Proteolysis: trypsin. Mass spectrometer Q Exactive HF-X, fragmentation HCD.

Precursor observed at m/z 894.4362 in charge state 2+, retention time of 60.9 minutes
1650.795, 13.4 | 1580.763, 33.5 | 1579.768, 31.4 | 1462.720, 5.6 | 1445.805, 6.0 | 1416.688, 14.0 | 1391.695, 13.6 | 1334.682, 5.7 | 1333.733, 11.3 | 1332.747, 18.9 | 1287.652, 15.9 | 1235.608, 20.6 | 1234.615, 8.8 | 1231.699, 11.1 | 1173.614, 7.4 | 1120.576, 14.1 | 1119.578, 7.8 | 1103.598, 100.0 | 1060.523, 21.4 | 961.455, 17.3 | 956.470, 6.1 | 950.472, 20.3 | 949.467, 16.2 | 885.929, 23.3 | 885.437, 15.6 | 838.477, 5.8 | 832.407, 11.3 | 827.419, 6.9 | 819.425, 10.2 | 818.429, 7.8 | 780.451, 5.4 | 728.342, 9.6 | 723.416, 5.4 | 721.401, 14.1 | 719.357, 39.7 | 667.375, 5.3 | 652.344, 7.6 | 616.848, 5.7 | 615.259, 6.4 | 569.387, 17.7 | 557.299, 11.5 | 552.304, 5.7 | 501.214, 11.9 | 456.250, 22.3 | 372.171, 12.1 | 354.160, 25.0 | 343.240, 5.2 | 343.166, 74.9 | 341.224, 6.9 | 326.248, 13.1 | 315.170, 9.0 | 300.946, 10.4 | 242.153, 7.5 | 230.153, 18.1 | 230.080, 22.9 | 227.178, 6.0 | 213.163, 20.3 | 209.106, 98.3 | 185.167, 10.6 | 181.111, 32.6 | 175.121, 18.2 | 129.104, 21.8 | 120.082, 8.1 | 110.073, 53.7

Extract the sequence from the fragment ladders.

A neutral mass of 1786.858 Da follows from the precursor at m/z 894.4362 with charge 2+.

y series (read from the C-terminus; start 19.018, water plus a proton):
y1 175.121: +156.103 = R
y ion 832.407: +657.286 = residues left unassigned
y ion 961.455: +129.048 = E
y ion 1060.523: +99.068 = V
y ion 1173.614: +113.091 = L/I
y ion 1287.652: +114.038 = N
y ion 1416.688: +129.036 = E
y ion 1579.768: +163.080 = Y
y ion 1650.795: +71.027 = A
Delta (MH+ - last y): 137.07 = H

b ions read from the N-terminal end; the starting point is a proton (1.007):
b2 209.106: +208.099 = possibly A + H (order not shown)
b3 372.171: +163.065 = Y
b4 501.214: +129.043 = E
b5 615.259: +114.045 = N
b6 728.342: +113.083 = L/I
b7 827.419: +99.077 = V
b8 956.470: +129.051 = E

These steps get as far as HAYENLVE[gap 657.286]R, leaving the gaps open. Mass does not tell L from I, so L stands for either.

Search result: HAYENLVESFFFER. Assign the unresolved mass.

SFFFE accounts for the 657.286 gap (calc. 657.280).
Total: 1786.831 Da calculated, 1786.858 Da from the precursor.

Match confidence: 99%
Fragment annotation:
- y1, 175.121
- y6, 832.407
- y7, 961.455
- y8, 1060.523
- y9, 1173.614
- y10, 1287.652
- y11, 1416.688
- y12, 1579.768
- y13, 1650.795
- b2, 209.106
- b3, 372.171
- b4, 501.214
- b5, 615.259
- b6, 728.342
- b7, 827.419
- b8, 956.470
- b3-H2O, 354.160
- a2, 181.111
- precursor-H2O^2, 885.437
- precursor-NH3^2, 885.929
- internal-ENLV, 456.250
- Imm-H, 110.073
- Imm-F, 120.082
- y12 isotope, 1580.763